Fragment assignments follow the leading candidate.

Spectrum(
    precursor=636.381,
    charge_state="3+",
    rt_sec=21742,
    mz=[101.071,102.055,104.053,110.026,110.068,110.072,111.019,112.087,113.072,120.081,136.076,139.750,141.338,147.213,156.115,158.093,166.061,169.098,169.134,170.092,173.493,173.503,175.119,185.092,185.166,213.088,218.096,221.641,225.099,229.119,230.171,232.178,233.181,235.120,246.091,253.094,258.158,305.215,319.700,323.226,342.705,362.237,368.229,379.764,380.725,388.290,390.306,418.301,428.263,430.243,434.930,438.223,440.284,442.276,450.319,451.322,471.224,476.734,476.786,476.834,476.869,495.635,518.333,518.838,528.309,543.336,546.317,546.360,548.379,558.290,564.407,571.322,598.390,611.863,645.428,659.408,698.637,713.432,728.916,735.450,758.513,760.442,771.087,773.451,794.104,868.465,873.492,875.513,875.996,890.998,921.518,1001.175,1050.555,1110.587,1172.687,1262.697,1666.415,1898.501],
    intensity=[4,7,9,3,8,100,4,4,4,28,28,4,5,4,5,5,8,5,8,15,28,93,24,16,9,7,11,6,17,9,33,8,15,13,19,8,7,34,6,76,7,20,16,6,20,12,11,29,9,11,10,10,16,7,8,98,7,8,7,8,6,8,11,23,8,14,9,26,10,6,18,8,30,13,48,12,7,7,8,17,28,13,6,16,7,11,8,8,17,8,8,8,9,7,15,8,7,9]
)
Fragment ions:
  101.071 immonium Q
  102.055 immonium E
  110.072 immonium H
  120.081 immonium F
  305.215 intact tag
  368.229 y3(2+)
  390.306 a1
  418.301 b1
  451.322 y1
  546.360 b2
  598.390 y2
  645.428 b3
  728.916 b10(2+)
  735.450 y3
  758.513 b4
  921.518 y5
  1050.555 y6
  1172.687 b8
Call: (tmtpro)-IQVLVEADHFK(tmtpro)
Assignment confidence: firm
Modifications: a TMTpro tag on the N-terminus and a TMTpro tag on K11
Explained intensity: 34%
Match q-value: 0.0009
Measured neutral mass: 1906.121 Da

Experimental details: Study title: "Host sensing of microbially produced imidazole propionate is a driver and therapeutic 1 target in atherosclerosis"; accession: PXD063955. Origin (species): Mus musculus. The proteins had been digested by trypsin. The peptide ions were fragmented by HCD; the mass spectrometer was Orbitrap Fusion.